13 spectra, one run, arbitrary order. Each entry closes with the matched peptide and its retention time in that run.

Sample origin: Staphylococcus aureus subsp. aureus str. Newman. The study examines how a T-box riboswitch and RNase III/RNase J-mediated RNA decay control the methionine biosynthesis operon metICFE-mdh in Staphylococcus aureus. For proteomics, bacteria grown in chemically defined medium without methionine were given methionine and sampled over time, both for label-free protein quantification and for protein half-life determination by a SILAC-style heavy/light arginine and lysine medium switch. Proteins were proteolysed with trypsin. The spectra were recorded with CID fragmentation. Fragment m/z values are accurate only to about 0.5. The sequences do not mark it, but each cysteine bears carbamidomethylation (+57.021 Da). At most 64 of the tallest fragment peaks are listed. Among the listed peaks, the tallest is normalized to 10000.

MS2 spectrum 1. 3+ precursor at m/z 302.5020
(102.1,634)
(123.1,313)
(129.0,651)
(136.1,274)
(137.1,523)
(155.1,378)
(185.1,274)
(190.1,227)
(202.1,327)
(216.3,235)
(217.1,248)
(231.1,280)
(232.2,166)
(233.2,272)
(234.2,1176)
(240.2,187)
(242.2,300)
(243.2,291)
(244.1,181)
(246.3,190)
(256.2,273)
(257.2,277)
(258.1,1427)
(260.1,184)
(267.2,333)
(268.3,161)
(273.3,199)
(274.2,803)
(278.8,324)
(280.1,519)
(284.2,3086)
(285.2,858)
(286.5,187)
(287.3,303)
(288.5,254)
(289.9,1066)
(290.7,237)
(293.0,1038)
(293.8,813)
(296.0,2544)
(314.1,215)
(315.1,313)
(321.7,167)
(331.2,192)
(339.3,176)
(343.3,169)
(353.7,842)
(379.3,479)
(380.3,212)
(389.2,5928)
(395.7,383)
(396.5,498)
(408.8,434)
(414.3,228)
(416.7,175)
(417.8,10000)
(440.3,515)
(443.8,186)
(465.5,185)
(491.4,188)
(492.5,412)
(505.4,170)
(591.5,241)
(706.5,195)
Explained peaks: 155.1 is y1 | 242.2 is y2 | 379.3 is y3 | 492.5 is y4 | 591.5 is y5 | 296.0 is y5++ | 353.7 is y6++ | 389.2 is y7++ | 417.8 is y8++ | 129.0 is b2 | 315.1 is b4 | 414.3 is b5
Interpretation: AGADVIHSK[Label:13C(6)15N(2)]
Certainty: secure, 99%
tR = 19.8 min

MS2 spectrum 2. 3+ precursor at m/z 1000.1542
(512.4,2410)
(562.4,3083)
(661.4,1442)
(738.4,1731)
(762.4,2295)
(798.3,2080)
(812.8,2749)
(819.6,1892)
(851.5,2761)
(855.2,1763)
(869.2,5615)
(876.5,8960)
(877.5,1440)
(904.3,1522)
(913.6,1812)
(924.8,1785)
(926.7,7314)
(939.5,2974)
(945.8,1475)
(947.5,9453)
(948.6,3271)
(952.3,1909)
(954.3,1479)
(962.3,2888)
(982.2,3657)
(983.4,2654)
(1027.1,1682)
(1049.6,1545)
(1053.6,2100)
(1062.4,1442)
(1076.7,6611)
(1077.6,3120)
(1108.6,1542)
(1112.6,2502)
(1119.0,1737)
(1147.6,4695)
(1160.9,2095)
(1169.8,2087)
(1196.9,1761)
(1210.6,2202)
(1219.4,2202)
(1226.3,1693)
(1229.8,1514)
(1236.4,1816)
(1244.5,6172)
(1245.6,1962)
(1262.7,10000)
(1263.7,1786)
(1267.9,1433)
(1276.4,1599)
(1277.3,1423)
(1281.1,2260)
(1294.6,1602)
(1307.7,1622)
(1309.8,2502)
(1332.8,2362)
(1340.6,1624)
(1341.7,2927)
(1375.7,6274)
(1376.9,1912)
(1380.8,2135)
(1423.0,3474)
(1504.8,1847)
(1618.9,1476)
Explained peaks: 562.4 is y4 | 661.4 is y5 | 762.4 is y6 | 876.5 is y7 | 947.5 is y8 | 1076.7 is y9 | 1147.6 is y10 | 1262.7 is y11 | 1375.7 is y12 | 1504.8 is y13 | 1618.9 is y14 | 1244.5 is y22++ | 512.4 is b4 | 738.4 is b6 | 851.5 is b7 | 1309.8 is b11 | 1380.8 is b12 | 812.8 is b14++ | 869.2 is b15++ | 926.7 is b16++ | 962.3 is b17++ | 1062.4 is b19++ | 1119.0 is b20++ | 1169.8 is b21++ | 1219.4 is b22++ | 1423.0 is b25++ | 1049.6 is b9-H2O | 1267.9 is b23-H2O++ | 877.5 is y7 iso1 | 948.6 is y8 iso1 | 1077.6 is y9 iso1 | 1263.7 is y11 iso1 | 1376.9 is y12 iso1
Interpretation: FK[Label:13C(6)15N(2)]EVPELTDEIANELDAEANTVDEYK[Label:13C(6)15N(2)]
Certainty: secure, 99%
tR = 137.0 min

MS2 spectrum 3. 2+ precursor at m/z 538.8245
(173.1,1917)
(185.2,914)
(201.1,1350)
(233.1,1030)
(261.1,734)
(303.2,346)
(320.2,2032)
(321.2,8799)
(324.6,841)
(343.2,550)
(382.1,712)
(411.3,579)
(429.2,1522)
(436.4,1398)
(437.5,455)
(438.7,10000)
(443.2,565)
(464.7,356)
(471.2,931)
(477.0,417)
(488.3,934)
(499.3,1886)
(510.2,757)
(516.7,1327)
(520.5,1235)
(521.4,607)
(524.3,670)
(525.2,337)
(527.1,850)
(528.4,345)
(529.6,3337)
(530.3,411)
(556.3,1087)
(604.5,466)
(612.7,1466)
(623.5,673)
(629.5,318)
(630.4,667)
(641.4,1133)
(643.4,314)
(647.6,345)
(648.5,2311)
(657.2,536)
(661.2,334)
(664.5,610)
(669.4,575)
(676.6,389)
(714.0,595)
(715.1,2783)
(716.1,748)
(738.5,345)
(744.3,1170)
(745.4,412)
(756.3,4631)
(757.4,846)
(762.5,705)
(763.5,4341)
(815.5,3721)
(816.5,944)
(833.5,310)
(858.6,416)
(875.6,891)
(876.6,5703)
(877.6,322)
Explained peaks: 185.2 is y1 | 321.2 is y2 | 436.4 is y3 | 648.5 is y5 | 763.5 is y6 | 876.6 is y7 | 438.7 is y7++ | 488.3 is y8++ | 201.1 is b2 | 429.2 is b4 | 641.4 is b6 | 756.3 is b7 | 303.2 is y2-H2O | 630.4 is y5-H2O | 858.6 is y7-H2O | 411.3 is b4-H2O | 524.3 is b5-H2O | 623.5 is b6-H2O | 738.5 is b7-H2O | 875.6 is b8-NH3 | 173.1 is a2 | 529.6 is precursor-H2O++ | 437.5 is y3 iso1 | 757.4 is b7 iso1 | 877.6 is y7 iso1
Interpretation: TVIDLVDK[Label:13C(6)15N(2)]R[Label:13C(6)15N(4)]
Certainty: secure, 99%
tR = 63.3 min

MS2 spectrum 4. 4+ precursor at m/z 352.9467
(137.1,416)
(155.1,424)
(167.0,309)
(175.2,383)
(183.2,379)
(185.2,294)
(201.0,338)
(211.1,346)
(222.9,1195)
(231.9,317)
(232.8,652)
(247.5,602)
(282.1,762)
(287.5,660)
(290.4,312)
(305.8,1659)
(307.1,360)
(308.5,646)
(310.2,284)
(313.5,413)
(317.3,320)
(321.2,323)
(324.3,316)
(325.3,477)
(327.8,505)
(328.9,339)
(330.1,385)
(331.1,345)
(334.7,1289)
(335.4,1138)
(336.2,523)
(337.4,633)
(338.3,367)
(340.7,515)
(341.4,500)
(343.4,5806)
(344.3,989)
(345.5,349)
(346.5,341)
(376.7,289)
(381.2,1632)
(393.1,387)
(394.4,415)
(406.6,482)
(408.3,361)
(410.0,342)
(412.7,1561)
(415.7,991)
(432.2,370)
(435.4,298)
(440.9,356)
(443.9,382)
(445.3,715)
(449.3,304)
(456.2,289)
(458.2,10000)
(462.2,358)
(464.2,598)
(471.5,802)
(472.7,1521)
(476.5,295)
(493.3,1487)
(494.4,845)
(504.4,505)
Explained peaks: 155.1 is y1 | 493.3 is y4 | 458.2 is y8++ | 282.1 is b2 | 381.2 is b3 | 343.4 is y6-H2O++ or y9+++
Interpretation: R[Label:13C(6)15N(4)]DVLPDPIHNSK[Label:13C(6)15N(2)]
Certainty: probable, 90%
tR = 45.1 min

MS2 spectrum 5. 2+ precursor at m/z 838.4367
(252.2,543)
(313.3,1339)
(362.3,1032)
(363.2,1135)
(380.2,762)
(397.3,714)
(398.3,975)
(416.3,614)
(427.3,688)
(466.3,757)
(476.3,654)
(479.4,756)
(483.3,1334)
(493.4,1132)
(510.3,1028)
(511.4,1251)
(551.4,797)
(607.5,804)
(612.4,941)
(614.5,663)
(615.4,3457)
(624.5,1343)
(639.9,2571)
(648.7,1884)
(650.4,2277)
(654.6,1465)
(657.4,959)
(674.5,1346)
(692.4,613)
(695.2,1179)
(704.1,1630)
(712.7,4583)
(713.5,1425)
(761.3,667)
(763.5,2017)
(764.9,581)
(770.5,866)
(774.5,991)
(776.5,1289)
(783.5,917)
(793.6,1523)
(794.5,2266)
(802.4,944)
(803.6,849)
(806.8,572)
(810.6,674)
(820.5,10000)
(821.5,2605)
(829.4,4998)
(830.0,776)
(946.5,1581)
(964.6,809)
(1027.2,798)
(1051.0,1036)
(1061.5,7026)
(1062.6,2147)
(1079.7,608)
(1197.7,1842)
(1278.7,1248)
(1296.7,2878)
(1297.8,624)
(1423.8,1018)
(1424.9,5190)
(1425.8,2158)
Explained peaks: 252.2 is y2 | 380.2 is y3 | 479.4 is y4 | 615.4 is y5 | 964.6 is y8 | 695.2 is y11++ | 783.5 is b7 | 946.5 is b8 | 1061.5 is b9 | 1197.7 is b10 | 1296.7 is b11 | 1424.9 is b12 | 362.3 is y3-H2O | 363.2 is y3-NH3 | 1278.7 is b11-H2O | 829.4 is precursor-H2O++ | 1062.6 is b9 iso1 | 1297.8 is b11 iso1 | 1425.8 is b12 iso1
Interpretation: GMVR[Label:13C(6)15N(4)]EEAYDK[Label:13C(6)15N(2)]VQPK[Label:13C(6)15N(2)]
Certainty: secure, 99%
tR = 36.9 min

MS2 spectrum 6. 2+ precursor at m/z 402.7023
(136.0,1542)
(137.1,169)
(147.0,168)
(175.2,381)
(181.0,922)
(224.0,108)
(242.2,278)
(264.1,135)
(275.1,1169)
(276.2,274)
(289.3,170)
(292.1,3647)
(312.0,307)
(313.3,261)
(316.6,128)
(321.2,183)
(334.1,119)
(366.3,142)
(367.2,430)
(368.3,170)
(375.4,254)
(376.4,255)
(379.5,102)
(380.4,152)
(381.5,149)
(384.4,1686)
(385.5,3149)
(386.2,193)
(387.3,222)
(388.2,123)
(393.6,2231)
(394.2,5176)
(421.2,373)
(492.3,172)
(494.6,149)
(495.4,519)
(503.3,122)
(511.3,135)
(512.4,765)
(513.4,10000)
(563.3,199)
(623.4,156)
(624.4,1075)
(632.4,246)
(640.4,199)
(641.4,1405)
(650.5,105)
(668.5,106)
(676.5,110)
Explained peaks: 242.2 is y2 | 313.3 is y3 | 384.4 is y4 | 513.4 is y5 | 641.4 is y6 | 292.1 is b2 | 421.2 is b3 | 367.2 is y4-NH3 | 495.4 is y5-H2O | 624.4 is y6-NH3 | 275.1 is b2-NH3 | 632.4 is b6-H2O | 393.6 is precursor-H2O++
Interpretation: YQEAASK[Label:13C(6)15N(2)]
Certainty: secure, 99%
tR = 13.7 min

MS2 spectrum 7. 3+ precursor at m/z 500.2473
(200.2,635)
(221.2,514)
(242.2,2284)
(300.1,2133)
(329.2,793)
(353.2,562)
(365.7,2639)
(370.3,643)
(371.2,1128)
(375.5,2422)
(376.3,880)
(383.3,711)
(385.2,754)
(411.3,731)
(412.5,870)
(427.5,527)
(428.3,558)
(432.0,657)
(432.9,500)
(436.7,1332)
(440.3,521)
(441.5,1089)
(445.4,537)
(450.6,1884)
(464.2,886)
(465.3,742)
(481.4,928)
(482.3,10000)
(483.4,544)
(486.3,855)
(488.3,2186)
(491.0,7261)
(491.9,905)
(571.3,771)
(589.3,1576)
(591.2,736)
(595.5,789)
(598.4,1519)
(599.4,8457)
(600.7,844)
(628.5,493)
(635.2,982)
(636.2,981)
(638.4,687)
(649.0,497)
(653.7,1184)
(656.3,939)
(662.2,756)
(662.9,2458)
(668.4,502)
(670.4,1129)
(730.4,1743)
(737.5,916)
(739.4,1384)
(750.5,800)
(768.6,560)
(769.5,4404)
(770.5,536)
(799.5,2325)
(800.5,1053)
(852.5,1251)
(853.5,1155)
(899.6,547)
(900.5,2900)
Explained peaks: 242.2 is y2 | 371.2 is y3 | 599.4 is y5 | 730.4 is y6 | 365.7 is y6++ | 598.4 is y10++ | 662.9 is y11++ | 440.3 is b4 | 656.3 is b6 | 769.5 is b7 | 385.2 is b7++ | 900.5 is b8 | 450.6 is b8++ | 353.2 is y3-H2O | 482.3 is y4-H2O | 638.4 is b6-H2O | 483.4 is y4-H2O iso1 | 770.5 is b7 iso1
Interpretation: SSEK[Label:13C(6)15N(2)]TDLMVEESK[Label:13C(6)15N(2)]
Certainty: secure, 99%
tR = 38.2 min

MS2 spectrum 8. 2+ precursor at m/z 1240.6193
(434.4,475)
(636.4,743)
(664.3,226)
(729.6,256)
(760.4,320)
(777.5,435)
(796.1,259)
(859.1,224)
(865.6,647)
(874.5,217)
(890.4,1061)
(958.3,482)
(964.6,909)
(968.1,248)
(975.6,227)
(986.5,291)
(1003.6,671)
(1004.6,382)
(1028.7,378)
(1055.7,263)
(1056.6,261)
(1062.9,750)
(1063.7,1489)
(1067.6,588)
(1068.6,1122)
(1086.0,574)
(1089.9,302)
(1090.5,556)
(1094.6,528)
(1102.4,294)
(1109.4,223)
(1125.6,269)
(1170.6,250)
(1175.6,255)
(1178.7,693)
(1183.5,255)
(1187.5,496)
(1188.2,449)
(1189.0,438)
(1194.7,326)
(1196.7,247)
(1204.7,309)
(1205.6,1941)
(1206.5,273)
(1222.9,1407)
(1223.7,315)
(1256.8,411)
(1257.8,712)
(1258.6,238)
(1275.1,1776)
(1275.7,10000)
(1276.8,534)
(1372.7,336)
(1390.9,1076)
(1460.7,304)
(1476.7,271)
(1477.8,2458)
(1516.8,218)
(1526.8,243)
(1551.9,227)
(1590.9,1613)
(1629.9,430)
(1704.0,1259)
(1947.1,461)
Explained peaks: 434.4 is y3 | 636.4 is y5 | 865.6 is y7 | 964.6 is y8 | 1063.7 is y9 | 1178.7 is y10 | 1275.7 is y11 | 1390.9 is y12 | 1477.8 is y13 | 1590.9 is y14 | 796.1 is y14++ | 1704.0 is y15 | 1947.1 is y17 | 1094.6 is y19++ | 777.5 is b6 | 890.4 is b7 | 1003.6 is b8 | 1090.5 is b9 | 1205.6 is b10 | 1516.8 is b13 | 1257.8 is y11-H2O | 1372.7 is y12-H2O | 1460.7 is y13-NH3 | 760.4 is b6-NH3 | 986.5 is b8-NH3 | 975.6 is a8 | 1004.6 is b8 iso1 | 1206.5 is b10 iso1 | 1276.8 is y11 iso1
Interpretation: YEQLNELLSDPDVVNDSDK[Label:13C(6)15N(2)]LR[Label:13C(6)15N(4)]
Certainty: secure, 99%
tR = 111.6 min

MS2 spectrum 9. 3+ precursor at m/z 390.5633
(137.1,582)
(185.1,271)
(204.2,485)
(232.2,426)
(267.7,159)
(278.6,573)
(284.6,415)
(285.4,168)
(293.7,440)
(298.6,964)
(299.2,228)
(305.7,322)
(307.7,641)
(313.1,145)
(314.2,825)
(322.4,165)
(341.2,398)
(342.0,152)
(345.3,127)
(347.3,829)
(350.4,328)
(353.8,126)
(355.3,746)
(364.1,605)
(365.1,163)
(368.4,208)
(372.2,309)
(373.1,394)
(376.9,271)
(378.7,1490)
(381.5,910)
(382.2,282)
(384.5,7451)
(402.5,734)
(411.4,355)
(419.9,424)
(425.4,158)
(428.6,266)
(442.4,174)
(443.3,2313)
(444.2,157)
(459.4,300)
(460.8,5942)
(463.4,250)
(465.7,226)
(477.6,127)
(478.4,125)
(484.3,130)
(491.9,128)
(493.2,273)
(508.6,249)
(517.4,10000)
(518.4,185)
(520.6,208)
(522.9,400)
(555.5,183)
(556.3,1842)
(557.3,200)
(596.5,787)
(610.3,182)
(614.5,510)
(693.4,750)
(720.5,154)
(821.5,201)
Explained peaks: 185.1 is y1 | 314.2 is y2 | 443.3 is y3 | 556.3 is y4 | 278.6 is y4++ | 693.4 is y5 | 347.3 is y5++ | 821.5 is y6 | 411.4 is y6++ | 460.8 is y7++ | 517.4 is y8++ | 614.5 is b5 | 459.4 is b4-H2O | 298.6 is b5-H2O++ | 384.5 is precursor-H2O+++ | 444.2 is y3 iso1 | 557.3 is y4 iso1
Interpretation: K[Label:13C(6)15N(2)]IVQHLEER[Label:13C(6)15N(4)]
Certainty: secure, 99%
tR = 19.2 min

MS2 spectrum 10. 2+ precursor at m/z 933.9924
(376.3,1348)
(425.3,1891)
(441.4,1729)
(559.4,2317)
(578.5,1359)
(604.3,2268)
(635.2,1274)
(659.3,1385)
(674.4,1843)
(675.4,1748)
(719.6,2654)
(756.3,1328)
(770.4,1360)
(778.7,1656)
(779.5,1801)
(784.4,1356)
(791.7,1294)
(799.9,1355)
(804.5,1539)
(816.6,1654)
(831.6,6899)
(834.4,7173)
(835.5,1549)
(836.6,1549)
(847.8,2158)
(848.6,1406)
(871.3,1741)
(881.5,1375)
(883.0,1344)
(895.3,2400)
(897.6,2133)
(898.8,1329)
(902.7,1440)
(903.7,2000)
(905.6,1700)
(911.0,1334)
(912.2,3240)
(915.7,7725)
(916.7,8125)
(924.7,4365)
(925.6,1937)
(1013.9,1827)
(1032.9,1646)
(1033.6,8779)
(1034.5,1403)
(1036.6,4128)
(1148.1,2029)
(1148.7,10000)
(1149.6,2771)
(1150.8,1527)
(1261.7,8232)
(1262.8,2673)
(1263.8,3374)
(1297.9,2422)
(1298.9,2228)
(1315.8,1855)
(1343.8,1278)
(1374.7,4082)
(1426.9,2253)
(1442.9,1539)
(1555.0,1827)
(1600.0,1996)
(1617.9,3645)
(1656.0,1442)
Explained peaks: 441.4 is y4 | 604.3 is y5 | 831.6 is y7 | 1033.6 is y9 | 1148.7 is y10 | 1261.7 is y11 | 1374.7 is y12 | 1617.9 is y14 | 719.6 is b6 | 834.4 is b7 | 1036.6 is b9 | 1263.8 is b11 | 1426.9 is b12 | 1555.0 is b13 | 816.6 is b7-H2O | 903.7 is b8-H2O | 578.5 is a5 | 924.7 is precursor-H2O++ | 835.5 is b7 iso1 | 1034.5 is y9 iso1 | 1149.6 is y10 iso1 | 1262.8 is y11 iso1
Interpretation: K[Label:13C(6)15N(2)]INELLDSDNLYQSAK[Label:13C(6)15N(2)]
Certainty: secure, 99%
tR = 79.3 min

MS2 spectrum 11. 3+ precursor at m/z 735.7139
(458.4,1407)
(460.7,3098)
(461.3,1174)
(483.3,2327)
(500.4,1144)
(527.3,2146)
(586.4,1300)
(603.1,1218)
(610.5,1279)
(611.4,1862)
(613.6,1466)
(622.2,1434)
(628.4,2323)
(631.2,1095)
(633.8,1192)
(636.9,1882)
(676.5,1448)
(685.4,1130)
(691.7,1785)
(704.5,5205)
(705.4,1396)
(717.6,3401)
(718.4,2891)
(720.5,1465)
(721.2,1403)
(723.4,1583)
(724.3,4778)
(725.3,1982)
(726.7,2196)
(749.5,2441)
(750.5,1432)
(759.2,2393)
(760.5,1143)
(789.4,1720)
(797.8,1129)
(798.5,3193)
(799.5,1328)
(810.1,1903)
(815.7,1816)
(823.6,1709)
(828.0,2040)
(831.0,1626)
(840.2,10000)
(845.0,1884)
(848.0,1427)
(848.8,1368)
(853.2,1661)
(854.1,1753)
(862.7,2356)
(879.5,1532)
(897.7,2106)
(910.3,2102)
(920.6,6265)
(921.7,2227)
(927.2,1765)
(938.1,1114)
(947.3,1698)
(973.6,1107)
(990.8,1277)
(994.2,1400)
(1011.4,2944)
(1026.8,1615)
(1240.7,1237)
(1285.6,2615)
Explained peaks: 483.3 is y4 | 611.4 is y5 | 724.3 is y6 | 823.6 is y7 | 920.6 is y8 | 460.7 is y8++ | 704.5 is y12++ | 840.2 is y15++ | 527.3 is b5 | 628.4 is b6 | 685.4 is b7 | 1285.6 is b12 | 797.8 is b15++ | 897.7 is b17++ | 725.3 is y6 iso1 | 921.7 is y8 iso1
Interpretation: AIQDVTGLEENDPVIQAWAK[Label:13C(6)15N(2)]
Certainty: secure, 99%
tR = 122.6 min

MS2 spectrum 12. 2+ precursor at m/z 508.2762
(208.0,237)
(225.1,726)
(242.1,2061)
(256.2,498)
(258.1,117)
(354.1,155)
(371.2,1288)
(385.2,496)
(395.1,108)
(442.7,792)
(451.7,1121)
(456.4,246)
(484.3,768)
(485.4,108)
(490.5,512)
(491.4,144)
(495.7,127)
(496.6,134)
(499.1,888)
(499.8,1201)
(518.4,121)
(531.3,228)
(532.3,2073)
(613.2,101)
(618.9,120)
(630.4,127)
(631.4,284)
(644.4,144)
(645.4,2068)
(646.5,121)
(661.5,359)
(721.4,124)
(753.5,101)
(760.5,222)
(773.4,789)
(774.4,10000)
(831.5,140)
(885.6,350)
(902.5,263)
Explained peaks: 256.2 is y2 | 385.2 is y3 | 532.3 is y4 | 645.4 is y5 | 774.4 is y6 | 902.5 is y7 | 451.7 is y7++ | 242.1 is b2 | 371.2 is b3 | 484.3 is b4 | 631.4 is b5 | 760.5 is b6 | 831.5 is b7 | 885.6 is y7-NH3 | 442.7 is y7-H2O++ | 225.1 is b2-NH3 | 456.4 is a4 | 499.1 is precursor-H2O++ | 485.4 is b4 iso1 | 646.5 is y5 iso1
Interpretation: IQEIFEAR[Label:13C(6)15N(4)]
Certainty: secure, 99%
tR = 62.8 min

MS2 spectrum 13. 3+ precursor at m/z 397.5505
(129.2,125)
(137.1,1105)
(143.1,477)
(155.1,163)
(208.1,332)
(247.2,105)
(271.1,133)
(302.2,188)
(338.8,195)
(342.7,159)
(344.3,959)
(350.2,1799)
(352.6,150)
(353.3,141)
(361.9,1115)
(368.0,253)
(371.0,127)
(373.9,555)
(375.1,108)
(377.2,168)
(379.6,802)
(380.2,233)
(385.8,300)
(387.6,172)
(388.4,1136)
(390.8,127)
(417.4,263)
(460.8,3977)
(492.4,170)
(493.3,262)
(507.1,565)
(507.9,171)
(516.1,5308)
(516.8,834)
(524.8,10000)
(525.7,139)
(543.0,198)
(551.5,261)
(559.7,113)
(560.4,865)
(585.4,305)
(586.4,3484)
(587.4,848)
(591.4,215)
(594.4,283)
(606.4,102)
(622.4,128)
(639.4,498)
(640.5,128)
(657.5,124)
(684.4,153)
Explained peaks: 493.3 is y4 | 417.4 is y7++ | 460.8 is y8++ | 524.8 is y9++ | 560.4 is y10++ | 143.1 is b2 | 585.4 is b6 | 137.1 is y1-H2O | 516.1 is y9-H2O++ | 551.5 is y10-H2O++
Interpretation: AAQSNLIHSNK[Label:13C(6)15N(2)]
Certainty: secure, 99%
tR = 18.5 min